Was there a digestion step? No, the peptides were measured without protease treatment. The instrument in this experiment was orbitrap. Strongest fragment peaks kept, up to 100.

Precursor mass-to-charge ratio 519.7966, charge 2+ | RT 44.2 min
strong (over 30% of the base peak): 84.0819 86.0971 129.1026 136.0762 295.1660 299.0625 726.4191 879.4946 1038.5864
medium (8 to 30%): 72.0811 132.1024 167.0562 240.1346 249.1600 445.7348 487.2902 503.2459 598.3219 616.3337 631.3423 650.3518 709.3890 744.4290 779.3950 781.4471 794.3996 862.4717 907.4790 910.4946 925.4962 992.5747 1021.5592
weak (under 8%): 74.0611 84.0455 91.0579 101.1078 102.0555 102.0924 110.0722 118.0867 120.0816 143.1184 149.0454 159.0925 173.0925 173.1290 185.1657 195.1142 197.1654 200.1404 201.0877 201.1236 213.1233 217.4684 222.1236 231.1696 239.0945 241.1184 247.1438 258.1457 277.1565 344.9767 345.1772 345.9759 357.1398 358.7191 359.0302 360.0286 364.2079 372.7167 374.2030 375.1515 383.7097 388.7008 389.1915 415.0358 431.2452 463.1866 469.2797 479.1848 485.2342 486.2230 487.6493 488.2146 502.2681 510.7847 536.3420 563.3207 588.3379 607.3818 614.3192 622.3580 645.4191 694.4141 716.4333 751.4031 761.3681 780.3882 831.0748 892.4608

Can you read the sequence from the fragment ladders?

With a charge of 2+, the precursor at m/z 519.7966 amounts to 1037.579 Da as a neutral molecule.

y ladder (C-terminus first), start = water + proton (19.018):
y1 132.1024: +113.0846 = L/I
y2 295.1660: +163.0636 = Y
y4 536.3420: +241.1760 = a gap, perhaps K + L/I
y5 607.3818: +71.0398 = A
y6 694.4141: +87.0323 = S
y7 781.4471: +87.0330 = S
y8 910.4946: +129.0475 = E
Last y ion to MH+: 128.09 = K

Reading from the N-terminal end, the b series starts at a proton (1.007):
b2 258.1457: +257.1384 = a gap, perhaps E + K, or R + T
b3 345.1772: +87.0315 = S
b5 503.2459: +158.0687 = a gap, perhaps A + S, or G + T
b6 631.3423: +128.0964 = K
b7 744.4290: +113.0867 = L/I
How far from the last b ion to MH+ minus water? 276.15 = a gap, perhaps L/I + Y

The peptide in the match is KESSAKLYI, at 1037.576 Da by calculation. Note that the steps do not separate L from I.

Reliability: near certain, 99%
Fragment assignments: 84.0455 [imm. E-H2O] | 84.0819 [imm. K-NH3] | 86.0971 [imm. L/I] | 101.1078 [a1] | 102.0555 [imm. E] | 132.1024 [y1] | 136.0762 [imm. Y] | 240.1346 [b2-H2O] | 241.1184 [b2-NH3] | 258.1457 [b2] | 277.1565 [y2-H2O] | 295.1660 [y2] | 345.1772 [b3] | 372.7167 [b7++] | 374.2030 [SSAK internal] | 375.1515 [ESSA internal] | 445.7348 [b8-NH3++] | 485.2342 [b5-H2O] | 486.2230 [b5-NH3] | 503.2459 [b5] | 536.3420 [y4] | 607.3818 [y5] | 614.3192 [b6-NH3] | 631.3423 [b6] | 694.4141 [y6] | 716.4333 [a7] | 726.4191 [b7-H2O] | 744.4290 [b7] | 781.4471 [y7] | 910.4946 [y8] | 1038.5864 [parent]